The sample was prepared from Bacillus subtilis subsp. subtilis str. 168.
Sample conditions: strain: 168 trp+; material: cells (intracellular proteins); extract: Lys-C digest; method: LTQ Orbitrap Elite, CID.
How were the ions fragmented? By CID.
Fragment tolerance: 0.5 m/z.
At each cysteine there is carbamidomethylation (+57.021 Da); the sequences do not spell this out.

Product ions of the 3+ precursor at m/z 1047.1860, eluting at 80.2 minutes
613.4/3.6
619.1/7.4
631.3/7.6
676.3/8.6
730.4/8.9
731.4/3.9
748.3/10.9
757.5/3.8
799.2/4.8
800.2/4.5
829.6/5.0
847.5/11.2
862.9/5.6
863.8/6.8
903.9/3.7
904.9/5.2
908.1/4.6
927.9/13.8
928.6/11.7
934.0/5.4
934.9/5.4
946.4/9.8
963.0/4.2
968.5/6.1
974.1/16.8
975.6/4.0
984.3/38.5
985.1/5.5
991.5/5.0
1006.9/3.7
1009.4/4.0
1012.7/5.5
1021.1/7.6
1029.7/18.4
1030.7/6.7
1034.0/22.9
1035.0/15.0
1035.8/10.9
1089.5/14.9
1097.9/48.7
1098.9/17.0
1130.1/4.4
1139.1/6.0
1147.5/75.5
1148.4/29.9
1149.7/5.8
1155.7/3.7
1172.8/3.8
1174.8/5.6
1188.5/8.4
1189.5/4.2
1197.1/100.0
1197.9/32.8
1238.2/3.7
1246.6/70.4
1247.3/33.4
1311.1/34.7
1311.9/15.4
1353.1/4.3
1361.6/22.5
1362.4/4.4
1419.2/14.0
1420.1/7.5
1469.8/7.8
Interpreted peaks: 799.2 (y14++), 862.9 (y15++), 927.9 (y16++), 984.3 (y17++), 1034.0 (y18++), 1097.9 (y19++), 1147.5 (y20++), 1197.1 (y21++), 1246.6 (y22++), 1311.1 (y23++), 1361.6 (y24++), 748.3 (b7+), 847.5 (b8+), 946.4 (b9+), 991.5 (y8-H2O+), 631.3 (b6-H2O+), 730.4 (b7-H2O+), 928.6 (b9-H2O+), 1419.2 (b26++ or y25++), 731.4 (b7-H2O+ iso1)
Candidates:
1. SDTDTEVVVQVIEQFVNGGLETEEAFRK, almost certain
Mods: none
Error: +0.1 ppm
Share of listed intensity explained: 57%
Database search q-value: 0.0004
From protein: Glutamine--fructose-6-phosphate aminotransferase [isomerizing] (glmS, P0CI73)
Location: 120-147
Residues whose order the peaks leave open: S1-D4, F15-K28